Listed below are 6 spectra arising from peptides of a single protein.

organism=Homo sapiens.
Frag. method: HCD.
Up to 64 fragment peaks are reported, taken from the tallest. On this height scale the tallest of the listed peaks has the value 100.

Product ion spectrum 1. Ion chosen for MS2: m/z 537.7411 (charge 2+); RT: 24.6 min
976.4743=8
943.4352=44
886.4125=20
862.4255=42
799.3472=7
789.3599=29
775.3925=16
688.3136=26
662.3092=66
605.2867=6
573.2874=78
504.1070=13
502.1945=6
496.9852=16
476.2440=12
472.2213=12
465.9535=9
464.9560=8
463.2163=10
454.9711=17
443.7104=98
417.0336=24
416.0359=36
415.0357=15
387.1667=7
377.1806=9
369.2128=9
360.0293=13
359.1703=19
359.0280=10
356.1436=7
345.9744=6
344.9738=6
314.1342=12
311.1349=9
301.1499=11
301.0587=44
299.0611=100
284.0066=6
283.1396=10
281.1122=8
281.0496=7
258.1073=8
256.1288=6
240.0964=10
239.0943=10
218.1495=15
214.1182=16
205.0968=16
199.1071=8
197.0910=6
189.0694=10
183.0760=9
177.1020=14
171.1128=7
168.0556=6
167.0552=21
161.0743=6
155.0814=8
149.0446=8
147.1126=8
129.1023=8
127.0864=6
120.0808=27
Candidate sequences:
#1 MGPTDPEEAK | 99%
Fragment annotation:
* 129.10 = y1-H2O
* 147.11 = y1
* 161.07 = a2
* 189.07 = b2
* 218.15 = y2
* 256.13 = int(GPT)
* 314.13 = int(PTD)
* 356.14 = int(PEE)
* 387.17 = b4
* 443.71 = y8 2+
* 463.22 = y9-H2O 2+
* 472.22 = y9 2+
* 502.19 = b5
* 573.29 = y5
* 688.31 = y6
* 789.36 = y7
* 886.41 = y8
* 943.44 = y9

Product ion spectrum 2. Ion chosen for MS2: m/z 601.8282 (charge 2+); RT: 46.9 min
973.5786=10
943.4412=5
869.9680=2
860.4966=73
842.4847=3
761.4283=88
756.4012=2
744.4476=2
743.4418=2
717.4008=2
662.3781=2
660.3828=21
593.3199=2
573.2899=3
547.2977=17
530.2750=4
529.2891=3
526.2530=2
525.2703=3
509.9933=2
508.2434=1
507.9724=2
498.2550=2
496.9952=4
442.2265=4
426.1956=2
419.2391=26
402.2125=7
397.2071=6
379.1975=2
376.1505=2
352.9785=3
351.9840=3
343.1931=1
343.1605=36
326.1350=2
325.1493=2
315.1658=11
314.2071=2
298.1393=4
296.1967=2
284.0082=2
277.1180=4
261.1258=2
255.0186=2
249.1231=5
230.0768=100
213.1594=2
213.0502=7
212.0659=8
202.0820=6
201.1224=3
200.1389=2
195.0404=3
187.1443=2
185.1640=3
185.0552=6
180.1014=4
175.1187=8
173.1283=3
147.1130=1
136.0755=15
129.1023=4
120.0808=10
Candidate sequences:
#1 DNIVTLQPFR | 99%
Fragment annotation:
* 120.08 = immonium F
* 173.13 = int(VT-CO)
* 175.12 = y1
* 185.16 = int(IV-CO)
* 201.12 = int(VT)
* 202.08 = a2
* 212.07 = b2-H2O
* 213.05 = b2-NH3
* 213.16 = int(IV)
* 230.08 = b2
* 296.20 = int(IVT-H2O)
* 314.21 = int(IVT)
* 315.17 = a3
* 325.15 = b3-H2O
* 326.14 = b3-NH3
* 343.16 = b3
* 402.21 = y3-NH3
* 419.24 = y3
* 442.23 = b4
* 525.27 = b5-H2O
* 526.25 = b5-NH3
* 529.29 = y4-H2O
* 530.28 = y4-NH3
* 547.30 = y4
* 593.32 = precursor-NH3 2+
* 660.38 = y5
* 761.43 = y6
* 842.48 = y7-H2O
* 860.50 = y7
* 973.58 = y8

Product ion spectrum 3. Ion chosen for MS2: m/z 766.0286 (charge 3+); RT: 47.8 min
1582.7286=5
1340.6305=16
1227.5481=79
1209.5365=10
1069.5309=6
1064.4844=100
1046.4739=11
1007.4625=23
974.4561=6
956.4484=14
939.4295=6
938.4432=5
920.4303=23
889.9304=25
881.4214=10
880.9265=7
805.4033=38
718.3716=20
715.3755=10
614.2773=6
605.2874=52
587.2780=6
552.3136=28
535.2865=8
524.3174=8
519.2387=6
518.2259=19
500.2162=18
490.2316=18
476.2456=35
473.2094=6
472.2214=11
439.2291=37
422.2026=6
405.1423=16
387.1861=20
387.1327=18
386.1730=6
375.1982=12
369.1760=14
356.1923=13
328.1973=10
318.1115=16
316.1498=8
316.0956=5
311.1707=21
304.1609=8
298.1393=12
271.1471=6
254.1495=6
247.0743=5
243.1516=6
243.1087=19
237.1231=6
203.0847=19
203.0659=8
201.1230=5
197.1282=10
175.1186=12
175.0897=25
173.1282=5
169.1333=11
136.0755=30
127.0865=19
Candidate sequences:
#1 AMDSLPVNQLYGSDSLETAER | 99%
Fragment annotation:
* 136.08 = immonium Y
* 169.13 = int(PV-CO)
* 173.13 = int(SL-CO)
* 175.09 = a2
* 175.12 = y1
* 197.13 = int(PV)
* 201.12 = int(SL)
* 203.07 = int(DS)
* 203.08 = b2
* 243.11 = int(NQ)
* 247.07 = int(MD)
* 298.14 = int(DSL-H2O)
* 304.16 = y2
* 311.17 = int(PVN)
* 316.15 = int(DSL)
* 318.11 = b3
* 356.19 = int(NQL)
* 375.20 = y3
* 387.13 = b4-H2O
* 405.14 = b4
* 439.23 = int(PVNQ)
* 476.25 = y4
* 490.23 = a5
* 500.22 = b5-H2O
* 518.23 = b5
* 552.31 = int(PVNQL)
* 587.28 = y5-H2O
* 605.29 = y5
* 614.28 = y11 2+
* 715.38 = int(PVNQLY)
* 718.37 = y6
* 805.40 = y7
* 880.93 = y16-H2O 2+
* 881.42 = y16-NH3 2+
* 889.93 = y16 2+
* 920.43 = y8
* 938.44 = b9-H2O
* 939.43 = b9-NH3
* 956.45 = b9
* 1007.46 = y9
* 1046.47 = y10-H2O
* 1064.48 = y10
* 1069.53 = b10
* 1209.54 = y11-H2O
* 1227.55 = y11
* 1340.63 = y12
* 1582.73 = y14

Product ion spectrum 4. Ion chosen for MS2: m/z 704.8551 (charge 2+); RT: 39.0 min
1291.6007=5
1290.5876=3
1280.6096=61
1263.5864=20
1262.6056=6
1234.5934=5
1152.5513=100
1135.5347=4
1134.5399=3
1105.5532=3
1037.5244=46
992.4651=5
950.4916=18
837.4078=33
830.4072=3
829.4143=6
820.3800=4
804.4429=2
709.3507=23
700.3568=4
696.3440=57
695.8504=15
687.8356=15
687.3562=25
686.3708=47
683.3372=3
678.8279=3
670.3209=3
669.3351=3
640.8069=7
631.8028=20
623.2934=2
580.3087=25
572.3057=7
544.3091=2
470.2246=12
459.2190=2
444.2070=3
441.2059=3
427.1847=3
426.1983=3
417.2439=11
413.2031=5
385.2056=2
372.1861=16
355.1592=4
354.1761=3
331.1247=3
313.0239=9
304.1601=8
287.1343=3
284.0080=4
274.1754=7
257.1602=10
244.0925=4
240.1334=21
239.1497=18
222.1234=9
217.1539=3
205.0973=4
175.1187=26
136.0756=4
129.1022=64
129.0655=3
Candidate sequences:
#1 KQDSLQEYLER | 99%
Fragment annotation:
* 136.08 = immonium Y
* 175.12 = y1
* 239.15 = b2-H2O
* 240.13 = b2-NH3
* 244.09 = int(QD)
* 257.16 = b2
* 287.13 = y2-NH3
* 304.16 = y2
* 331.12 = int(QDS)
* 354.18 = b3-H2O
* 355.16 = b3-NH3
* 372.19 = b3
* 417.24 = y3
* 441.21 = b4-H2O
* 444.21 = int(QDSL)
* 459.22 = b4
* 544.31 = a5
* 572.31 = b5
* 580.31 = y4
* 631.80 = y10-H2O 2+
* 640.81 = y10 2+
* 683.34 = b6-NH3
* 695.85 = precursor-H2O 2+
* 696.34 = precursor-NH3 2+
* 700.36 = b6
* 709.35 = y5
* 820.38 = y6-NH3
* 837.41 = y6
* 950.49 = y7
* 992.47 = b8
* 1037.52 = y8
* 1105.55 = b9
* 1134.54 = y9-H2O
* 1135.53 = y9-NH3
* 1152.55 = y9
* 1234.59 = b10
* 1262.61 = y10-H2O
* 1263.59 = y10-NH3
* 1280.61 = y10

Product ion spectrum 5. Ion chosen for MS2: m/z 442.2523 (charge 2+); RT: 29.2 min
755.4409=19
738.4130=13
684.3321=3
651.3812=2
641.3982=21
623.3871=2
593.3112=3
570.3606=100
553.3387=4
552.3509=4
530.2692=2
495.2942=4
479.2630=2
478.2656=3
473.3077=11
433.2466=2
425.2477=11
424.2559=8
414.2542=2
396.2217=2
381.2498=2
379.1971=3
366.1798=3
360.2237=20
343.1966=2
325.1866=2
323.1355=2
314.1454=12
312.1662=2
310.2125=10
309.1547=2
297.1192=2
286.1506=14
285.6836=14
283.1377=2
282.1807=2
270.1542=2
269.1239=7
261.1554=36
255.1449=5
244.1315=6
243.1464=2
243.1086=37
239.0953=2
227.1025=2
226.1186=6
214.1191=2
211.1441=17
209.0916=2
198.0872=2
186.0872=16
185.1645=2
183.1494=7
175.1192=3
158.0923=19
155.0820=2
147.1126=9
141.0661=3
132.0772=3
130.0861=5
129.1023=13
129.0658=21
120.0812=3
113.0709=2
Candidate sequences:
#1 GANAPLVNK | 99%
Fragment annotation:
* 129.07 = b2
* 129.10 = y1-H2O
* 130.09 = y1-NH3
* 147.11 = y1
* 158.09 = int(AN-CO)
* 183.15 = int(PL-CO)
* 186.09 = int(AN)
* 211.14 = int(PL)
* 214.12 = int(VN)
* 243.11 = b3
* 243.15 = y2-H2O
* 244.13 = y2-NH3
* 261.16 = y2
* 282.18 = int(APL)
* 283.14 = int(NAP)
* 285.68 = y5 2+
* 286.15 = a4
* 297.12 = b4-NH3
* 310.21 = int(PLV)
* 314.15 = b4
* 343.20 = y3-NH3
* 360.22 = y3
* 381.25 = int(APLV)
* 396.22 = int(NAPL)
* 424.26 = int(PLVN)
* 433.25 = precursor-H2O 2+
* 473.31 = y4
* 553.34 = y5-NH3
* 570.36 = y5
* 641.40 = y6
* 738.41 = y7-NH3
* 755.44 = y7

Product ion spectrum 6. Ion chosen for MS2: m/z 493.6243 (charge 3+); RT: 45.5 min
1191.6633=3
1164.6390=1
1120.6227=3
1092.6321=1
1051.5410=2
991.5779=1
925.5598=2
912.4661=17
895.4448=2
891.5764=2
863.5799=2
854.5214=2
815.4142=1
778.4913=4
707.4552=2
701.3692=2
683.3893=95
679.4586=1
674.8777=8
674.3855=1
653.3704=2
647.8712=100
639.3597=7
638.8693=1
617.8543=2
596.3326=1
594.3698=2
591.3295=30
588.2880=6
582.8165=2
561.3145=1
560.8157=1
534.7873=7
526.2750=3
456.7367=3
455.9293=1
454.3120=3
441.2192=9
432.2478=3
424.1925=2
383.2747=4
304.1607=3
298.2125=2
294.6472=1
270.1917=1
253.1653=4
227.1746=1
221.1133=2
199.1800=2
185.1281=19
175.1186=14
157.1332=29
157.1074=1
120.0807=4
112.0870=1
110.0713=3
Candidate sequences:
#1 LALLRPNLFHER | 99%
Fragment annotation:
* 110.07 = immonium H
* 112.09 = immonium R-NH3
* 120.08 = immonium F
* 157.11 = y1-H2O
* 157.13 = a2
* 175.12 = y1
* 185.13 = b2
* 199.18 = int(LL-CO)
* 221.11 = y3 2+
* 227.17 = int(LL)
* 270.19 = int(LR)
* 294.65 = y4 2+
* 298.21 = b3
* 304.16 = y2
* 383.27 = int(LLR)
* 424.19 = y3-NH3
* 432.25 = y10 3+
* 441.22 = y3
* 454.31 = int(ALLR)
* 455.93 = y11 3+
* 456.74 = y7 2+
* 526.28 = y8-NH3 2+
* 534.79 = y8 2+
* 582.82 = y9-NH3 2+
* 588.29 = y4
* 591.33 = y9 2+
* 638.87 = y10-H2O 2+
* 639.36 = y10-NH3 2+
* 647.87 = y10 2+
* 674.39 = y11-H2O 2+
* 674.88 = y11-NH3 2+
* 683.39 = y11 2+
* 701.37 = y5
* 778.49 = b7
* 815.41 = y6
* 863.58 = a8
* 891.58 = b8
* 895.44 = y7-NH3
* 912.47 = y7
* 1051.54 = y8-NH3

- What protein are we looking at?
  Thioredoxin domain-containing protein 3 (NME8, Q8N427).

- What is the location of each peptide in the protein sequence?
  DNIVTLQPFR (70-79), GANAPLVNK (100-108), KQDSLQEYLER (270-280), LALLRPNLFHER (319-330), AMDSLPVNQLYGSDSLETAER (422-442), MGPTDPEEAK (536-545).

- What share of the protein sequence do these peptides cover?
  Residue count: 73 covered of 588 total (12%).